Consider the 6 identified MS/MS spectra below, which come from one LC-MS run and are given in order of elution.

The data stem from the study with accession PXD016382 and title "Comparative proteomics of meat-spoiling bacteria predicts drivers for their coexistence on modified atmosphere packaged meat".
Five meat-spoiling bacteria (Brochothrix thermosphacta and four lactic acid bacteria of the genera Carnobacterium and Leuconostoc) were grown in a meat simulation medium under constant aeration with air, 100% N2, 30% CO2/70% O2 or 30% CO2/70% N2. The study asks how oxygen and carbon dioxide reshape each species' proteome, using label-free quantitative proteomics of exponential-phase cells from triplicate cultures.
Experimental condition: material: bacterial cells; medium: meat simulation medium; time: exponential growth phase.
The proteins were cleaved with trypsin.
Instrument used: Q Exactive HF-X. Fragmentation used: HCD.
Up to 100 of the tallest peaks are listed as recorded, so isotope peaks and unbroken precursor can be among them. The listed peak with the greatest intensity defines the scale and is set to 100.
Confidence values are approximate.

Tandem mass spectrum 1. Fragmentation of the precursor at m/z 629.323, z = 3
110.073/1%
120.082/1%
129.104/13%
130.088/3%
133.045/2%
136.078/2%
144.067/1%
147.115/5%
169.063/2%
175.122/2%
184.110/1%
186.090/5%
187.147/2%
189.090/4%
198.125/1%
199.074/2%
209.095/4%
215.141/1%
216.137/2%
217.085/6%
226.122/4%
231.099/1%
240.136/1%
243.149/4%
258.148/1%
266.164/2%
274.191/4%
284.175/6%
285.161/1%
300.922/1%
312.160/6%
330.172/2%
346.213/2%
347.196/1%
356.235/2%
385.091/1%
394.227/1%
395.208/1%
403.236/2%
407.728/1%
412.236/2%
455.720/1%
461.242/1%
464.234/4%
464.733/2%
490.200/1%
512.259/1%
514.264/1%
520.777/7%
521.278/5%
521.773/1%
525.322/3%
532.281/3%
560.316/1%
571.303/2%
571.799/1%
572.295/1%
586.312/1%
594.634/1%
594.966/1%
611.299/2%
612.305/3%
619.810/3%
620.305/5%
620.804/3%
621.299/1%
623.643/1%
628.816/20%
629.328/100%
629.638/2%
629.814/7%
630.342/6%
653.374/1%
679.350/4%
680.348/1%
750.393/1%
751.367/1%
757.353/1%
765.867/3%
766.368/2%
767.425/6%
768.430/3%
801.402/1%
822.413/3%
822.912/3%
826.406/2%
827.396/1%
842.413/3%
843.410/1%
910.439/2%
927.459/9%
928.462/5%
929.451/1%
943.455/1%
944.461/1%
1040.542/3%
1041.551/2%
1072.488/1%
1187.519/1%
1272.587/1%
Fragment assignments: 147.115 = y1+, 346.213 = y3+, 461.242 = y4+, 532.281 = y5+, 679.350 = y6+, 842.413 = y7+, 943.455 = y8+, 1072.488 = y9+, 1187.519 = y10+, 765.867 = y13++, 822.413 = y14++, 243.149 = b2+, 356.235 = b3+, 407.728 = b7++, 129.104 = y1-H2O+, 130.088 = y1-NH3+, 258.148 = y2-NH3+, 514.264 = y5-H2O+, 757.353 = y13-NH3++, 226.122 = b2-NH3+, 623.643 = precursor-NH3+++, 120.082 = immonium F, 136.078 = immonium Y, 680.348 = y6+ isotope, 766.368 = y13++ isotope, 822.912 = y14++ isotope, 843.410 = y7+ isotope, 944.461 = y8+ isotope
Top hit: NKITNKDETYFADAQK
Probability: 99%
Could also be: nothing close
Bonds covered: 11 of 15

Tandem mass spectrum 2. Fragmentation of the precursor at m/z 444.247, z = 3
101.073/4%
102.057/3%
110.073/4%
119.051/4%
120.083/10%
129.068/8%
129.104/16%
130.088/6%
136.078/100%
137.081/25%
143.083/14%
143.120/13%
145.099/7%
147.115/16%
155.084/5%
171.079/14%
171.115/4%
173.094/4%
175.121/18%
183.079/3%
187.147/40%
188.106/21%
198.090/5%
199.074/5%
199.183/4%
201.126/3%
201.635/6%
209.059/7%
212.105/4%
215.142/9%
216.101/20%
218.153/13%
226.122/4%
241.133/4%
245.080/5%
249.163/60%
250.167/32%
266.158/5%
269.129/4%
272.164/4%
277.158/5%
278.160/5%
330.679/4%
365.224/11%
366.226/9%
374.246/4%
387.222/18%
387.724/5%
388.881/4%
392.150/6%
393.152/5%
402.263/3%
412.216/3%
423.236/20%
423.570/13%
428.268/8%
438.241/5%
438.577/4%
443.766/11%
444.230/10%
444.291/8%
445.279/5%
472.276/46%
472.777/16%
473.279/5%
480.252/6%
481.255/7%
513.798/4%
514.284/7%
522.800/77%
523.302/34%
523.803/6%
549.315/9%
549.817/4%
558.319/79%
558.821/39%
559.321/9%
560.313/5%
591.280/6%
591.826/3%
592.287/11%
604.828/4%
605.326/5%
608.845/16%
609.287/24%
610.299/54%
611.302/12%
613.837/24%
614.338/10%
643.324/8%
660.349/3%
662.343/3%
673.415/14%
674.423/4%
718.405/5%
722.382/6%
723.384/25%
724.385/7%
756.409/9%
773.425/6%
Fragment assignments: 175.121 = y1+, 402.263 = y3+, 201.635 = y3++, 266.158 = y4++, 660.349 = y5+, 330.679 = y5++, 387.222 = y6++, 472.276 = y8++, 522.800 = y9++, 558.319 = y10++, 608.845 = y11++, 216.101 = b2+, 643.324 = y5-NH3+, 756.409 = y6-NH3+, 513.798 = y9-H2O++, 514.284 = y9-NH3++, 549.315 = y10-H2O++, 198.090 = b2-H2O+, 199.074 = b2-NH3+, 269.129 = b3-H2O+, 188.106 = a2+, 438.241 = precursor-H2O+++, 272.164 = TGI internal, 102.057 = immonium E, 387.724 = y6++ isotope, 438.577 = precursor-H2O+++ isotope, 472.777 = y8++ isotope, 473.279 = y8++ 2nd isotope, 523.302 = y9++ isotope, 523.803 = y9++ 2nd isotope, 549.817 = y10-H2O++ isotope, 558.821 = y10++ isotope, 559.321 = y10++ 2nd isotope
Top hit: NTATGILEEARR
Probability: 99%
Could also be: nothing close
Bonds covered: 9 of 11; Organism: Carnobacterium divergens

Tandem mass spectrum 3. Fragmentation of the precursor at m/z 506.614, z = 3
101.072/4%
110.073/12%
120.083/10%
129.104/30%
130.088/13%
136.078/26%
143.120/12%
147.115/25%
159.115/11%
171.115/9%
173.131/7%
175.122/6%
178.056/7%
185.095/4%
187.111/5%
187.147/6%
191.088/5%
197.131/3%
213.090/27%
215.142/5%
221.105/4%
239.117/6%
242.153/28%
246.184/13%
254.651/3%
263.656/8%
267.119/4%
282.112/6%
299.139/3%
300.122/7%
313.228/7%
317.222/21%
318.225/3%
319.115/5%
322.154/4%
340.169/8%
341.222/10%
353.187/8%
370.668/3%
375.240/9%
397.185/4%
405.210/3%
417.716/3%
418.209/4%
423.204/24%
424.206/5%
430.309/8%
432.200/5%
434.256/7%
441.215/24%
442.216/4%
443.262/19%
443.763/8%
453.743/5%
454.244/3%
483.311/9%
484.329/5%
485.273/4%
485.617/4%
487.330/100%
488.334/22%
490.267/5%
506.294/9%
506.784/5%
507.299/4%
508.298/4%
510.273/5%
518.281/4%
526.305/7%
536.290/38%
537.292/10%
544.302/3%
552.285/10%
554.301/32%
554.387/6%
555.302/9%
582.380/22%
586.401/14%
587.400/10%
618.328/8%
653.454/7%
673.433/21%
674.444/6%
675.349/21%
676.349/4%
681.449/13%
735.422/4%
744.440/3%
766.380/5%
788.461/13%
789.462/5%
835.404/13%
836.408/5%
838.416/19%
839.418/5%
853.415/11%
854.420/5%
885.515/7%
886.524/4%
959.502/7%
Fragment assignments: 147.115 = y1+, 487.330 = y4+, 959.502 = y8+, 544.302 = y9++, 129.104 = y1-H2O+, 130.088 = y1-NH3+, 191.088 = a2+, 101.072 = immonium Q, 488.334 = y4+ isotope
Top hit: M(+15.99)AVIKPEMDVIQK
Probability: 99%
Could also be: nothing close
Bonds covered: 4 of 12; Organism: Carnobacterium divergens

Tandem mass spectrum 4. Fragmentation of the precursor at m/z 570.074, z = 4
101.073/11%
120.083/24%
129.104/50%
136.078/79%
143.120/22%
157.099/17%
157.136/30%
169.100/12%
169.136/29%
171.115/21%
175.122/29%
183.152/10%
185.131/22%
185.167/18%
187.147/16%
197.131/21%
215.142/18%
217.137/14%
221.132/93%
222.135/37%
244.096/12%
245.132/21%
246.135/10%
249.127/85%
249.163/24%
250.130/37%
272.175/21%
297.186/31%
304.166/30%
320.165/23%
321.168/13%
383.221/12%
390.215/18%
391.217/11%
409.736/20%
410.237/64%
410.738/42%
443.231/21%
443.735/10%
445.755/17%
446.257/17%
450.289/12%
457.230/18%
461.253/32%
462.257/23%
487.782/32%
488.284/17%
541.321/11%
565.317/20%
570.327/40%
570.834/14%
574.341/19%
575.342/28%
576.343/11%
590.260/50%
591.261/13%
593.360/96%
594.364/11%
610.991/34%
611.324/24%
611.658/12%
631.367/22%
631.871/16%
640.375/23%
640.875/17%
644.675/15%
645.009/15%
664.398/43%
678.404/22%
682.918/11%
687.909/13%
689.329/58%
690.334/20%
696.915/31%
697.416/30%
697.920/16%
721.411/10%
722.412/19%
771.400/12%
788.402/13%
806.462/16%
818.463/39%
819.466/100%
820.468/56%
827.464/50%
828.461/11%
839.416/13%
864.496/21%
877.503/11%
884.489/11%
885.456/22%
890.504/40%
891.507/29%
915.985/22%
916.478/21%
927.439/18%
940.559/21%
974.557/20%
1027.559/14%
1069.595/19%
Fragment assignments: 175.122 = y1+, 304.166 = y2+, 590.260 = y5+, 689.329 = y6+, 788.402 = y7+, 885.456 = y8+, 443.231 = y8++, 541.321 = b10++, 640.375 = b12++, 696.915 = b13++, 631.367 = b12-H2O++, 687.909 = b13-H2O++, 443.735 = y8++ isotope, 591.261 = y5+ isotope, 631.871 = b12-H2O++ isotope, 640.875 = b12++ isotope, 690.334 = y6+ isotope, 697.416 = b13++ isotope, 697.920 = b13++ 2nd isotope
Top hit: IKGIDRPGLMPTLPVVGNDER
Probability: 99%
Could also be: nothing close
Bonds covered: 8 of 20; Organism: Carnobacterium divergens
Looks chimeric with: TFAPFIAGASR (2+, m/z 569.31): 249.127 = b2+, 320.165 = b3+, 390.215 = y4+, 461.253 = y5+, 574.341 = y6+, 721.411 = y7+, 818.463 = y8+

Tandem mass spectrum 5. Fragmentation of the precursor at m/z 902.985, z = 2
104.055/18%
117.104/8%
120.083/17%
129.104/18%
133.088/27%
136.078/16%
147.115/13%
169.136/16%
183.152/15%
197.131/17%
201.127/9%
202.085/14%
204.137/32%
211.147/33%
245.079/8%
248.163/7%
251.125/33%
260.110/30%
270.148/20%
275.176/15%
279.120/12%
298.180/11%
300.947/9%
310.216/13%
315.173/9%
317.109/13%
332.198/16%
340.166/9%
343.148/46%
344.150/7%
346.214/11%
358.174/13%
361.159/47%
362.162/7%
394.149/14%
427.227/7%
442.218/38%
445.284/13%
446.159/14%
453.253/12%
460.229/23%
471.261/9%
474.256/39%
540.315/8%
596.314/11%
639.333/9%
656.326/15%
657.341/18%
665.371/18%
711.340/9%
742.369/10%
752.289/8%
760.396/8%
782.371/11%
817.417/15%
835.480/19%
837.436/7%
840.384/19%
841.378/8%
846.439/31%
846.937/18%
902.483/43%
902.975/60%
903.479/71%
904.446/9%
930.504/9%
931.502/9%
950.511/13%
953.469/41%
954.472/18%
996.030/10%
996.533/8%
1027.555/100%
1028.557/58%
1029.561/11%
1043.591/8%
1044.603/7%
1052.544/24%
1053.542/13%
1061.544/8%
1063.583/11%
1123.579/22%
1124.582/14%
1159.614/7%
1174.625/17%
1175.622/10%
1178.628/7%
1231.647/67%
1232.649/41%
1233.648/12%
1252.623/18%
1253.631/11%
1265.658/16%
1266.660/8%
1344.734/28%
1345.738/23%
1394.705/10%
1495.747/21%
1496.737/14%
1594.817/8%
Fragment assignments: 147.115 = y1+, 204.137 = y2+, 332.198 = y3+, 445.284 = y4+, 665.371 = y6+, 835.480 = y8+, 950.511 = y9+, 1178.628 = y11+, 1265.658 = y12+, 1394.705 = y13+, 1495.747 = y14+, 1594.817 = y15+, 846.439 = y16++, 211.147 = b2+, 310.216 = b3+, 540.315 = b5+, 742.369 = b7+, 129.104 = y1-H2O+, 315.173 = y3-NH3+, 183.152 = a2+, 298.180 = PVT internal, 344.150 = DLD internal, 427.227 = PVTE internal, 136.078 = immonium Y, 846.937 = y16++ isotope, 1266.660 = y12+ isotope
Top hit: IPVTESDLDGLGYLQGK
Probability: 99%
Could also be: nothing close
Bonds covered: 14 of 16; Organism: Carnobacterium divergens
Looks chimeric with: MFDSAEAVIEDSYAAGK (2+, m/z 902.42): 275.176 = y3+, 279.120 = b2+, 346.214 = y4+, 394.149 = b3+, 596.314 = y6+, 711.340 = y7+, 840.384 = y8+, 953.469 = y9+, 1052.544 = y10+, 1123.579 = y11+, 1252.623 = y12+

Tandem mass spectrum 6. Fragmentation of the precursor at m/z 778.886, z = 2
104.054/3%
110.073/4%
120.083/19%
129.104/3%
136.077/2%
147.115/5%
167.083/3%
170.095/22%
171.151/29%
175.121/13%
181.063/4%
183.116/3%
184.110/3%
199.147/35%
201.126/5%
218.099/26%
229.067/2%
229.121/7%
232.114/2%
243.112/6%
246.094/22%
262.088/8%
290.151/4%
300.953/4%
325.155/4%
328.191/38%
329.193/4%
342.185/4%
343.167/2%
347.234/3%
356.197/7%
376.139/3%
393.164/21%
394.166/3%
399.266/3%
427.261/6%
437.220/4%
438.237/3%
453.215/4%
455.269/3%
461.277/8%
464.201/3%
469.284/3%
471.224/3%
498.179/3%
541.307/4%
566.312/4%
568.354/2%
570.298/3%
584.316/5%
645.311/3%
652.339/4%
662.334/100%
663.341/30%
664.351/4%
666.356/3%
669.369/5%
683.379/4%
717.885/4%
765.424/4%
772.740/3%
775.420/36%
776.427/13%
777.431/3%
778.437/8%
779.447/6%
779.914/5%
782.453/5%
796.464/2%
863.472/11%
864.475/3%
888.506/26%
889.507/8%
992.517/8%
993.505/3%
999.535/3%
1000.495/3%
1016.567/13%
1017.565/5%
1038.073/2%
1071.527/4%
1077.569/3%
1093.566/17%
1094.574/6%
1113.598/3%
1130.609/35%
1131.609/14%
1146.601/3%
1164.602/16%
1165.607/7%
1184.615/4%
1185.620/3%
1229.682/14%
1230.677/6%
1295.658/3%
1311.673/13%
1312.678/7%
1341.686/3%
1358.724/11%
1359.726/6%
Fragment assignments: 147.115 = y1+, 347.234 = y3+, 461.277 = y4+, 863.472 = y7+, 992.517 = y8+, 1093.566 = y9+, 1164.602 = y10+, 1311.673 = y11+, 246.094 = b2+, 393.164 = b3+, 464.201 = b4+, 129.104 = y1-H2O+, 1146.601 = y10-H2O+, 229.067 = b2-NH3+, 376.139 = b3-NH3+, 218.099 = a2+, 104.054 = immonium M, 120.083 = immonium F, 394.166 = b3+ isotope, 864.475 = y7+ isotope, 1094.574 = y9+ isotope, 1165.607 = y10+ isotope, 1312.678 = y11+ isotope
Top hit: NMFATESIW(+15.99)NSIK
Probability: 99%
Could also be: nothing close
Bonds covered: 8 of 12
Looks chimeric with: VVEVNQLLPQFDR (2+, m/z 778.93): 175.121 = y1+, 199.147 = b2+, 290.151 = y2+, 328.191 = b3+, 427.261 = b4+, 437.220 = y3+, 541.307 = b5+, 662.334 = y5+, 669.369 = b6+, 775.420 = y6+, 782.453 = b7+, 888.506 = y7+, 1016.567 = y8+, 1130.609 = y9+, 1229.682 = y10+, 1358.724 = y11+